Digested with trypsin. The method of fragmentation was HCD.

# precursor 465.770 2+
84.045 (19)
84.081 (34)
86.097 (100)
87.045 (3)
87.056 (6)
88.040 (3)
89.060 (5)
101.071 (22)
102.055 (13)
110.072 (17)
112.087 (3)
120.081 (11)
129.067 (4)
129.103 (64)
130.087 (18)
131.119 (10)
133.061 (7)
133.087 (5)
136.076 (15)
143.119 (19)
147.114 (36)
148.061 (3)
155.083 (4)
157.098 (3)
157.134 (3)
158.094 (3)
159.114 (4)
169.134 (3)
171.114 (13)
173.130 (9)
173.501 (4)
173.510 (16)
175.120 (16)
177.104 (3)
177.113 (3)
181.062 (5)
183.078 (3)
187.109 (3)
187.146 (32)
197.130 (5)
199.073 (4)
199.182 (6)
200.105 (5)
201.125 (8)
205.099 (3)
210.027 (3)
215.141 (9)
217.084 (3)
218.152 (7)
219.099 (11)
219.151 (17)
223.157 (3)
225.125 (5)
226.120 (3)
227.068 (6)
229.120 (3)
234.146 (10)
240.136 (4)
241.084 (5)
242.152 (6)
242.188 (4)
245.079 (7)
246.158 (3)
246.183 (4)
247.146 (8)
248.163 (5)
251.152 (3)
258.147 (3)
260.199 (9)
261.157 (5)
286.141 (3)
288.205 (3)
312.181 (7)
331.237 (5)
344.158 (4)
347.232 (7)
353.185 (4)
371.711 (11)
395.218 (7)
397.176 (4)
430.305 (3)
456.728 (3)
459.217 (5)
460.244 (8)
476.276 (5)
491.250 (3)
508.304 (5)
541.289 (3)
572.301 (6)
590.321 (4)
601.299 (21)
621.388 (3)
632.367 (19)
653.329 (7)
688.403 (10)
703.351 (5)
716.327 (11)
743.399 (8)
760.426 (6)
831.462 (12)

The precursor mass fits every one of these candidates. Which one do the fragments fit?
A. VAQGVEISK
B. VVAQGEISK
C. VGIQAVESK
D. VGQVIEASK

A fits best. Matched b and y ions stand at 8 for A, 5 for B, 4 for C and 4 for D.

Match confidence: very high, 99%
Fragment matches: 84.045 is imm E-H2O; 84.081 is imm K-NH3; 86.097 is imm L/I; 101.071 is imm Q; 102.055 is imm E; 129.103 is y1-H2O; 130.087 is y1-NH3; 143.119 is a2; 147.114 is y1; 171.114 is b2; 234.146 is y2; 286.141 is int. GVE; 347.232 is y3; 371.711 is y7-H2O++; 476.276 is y4; 632.367 is y6; 743.399 is y7-NH3; 760.426 is y7; 831.462 is y8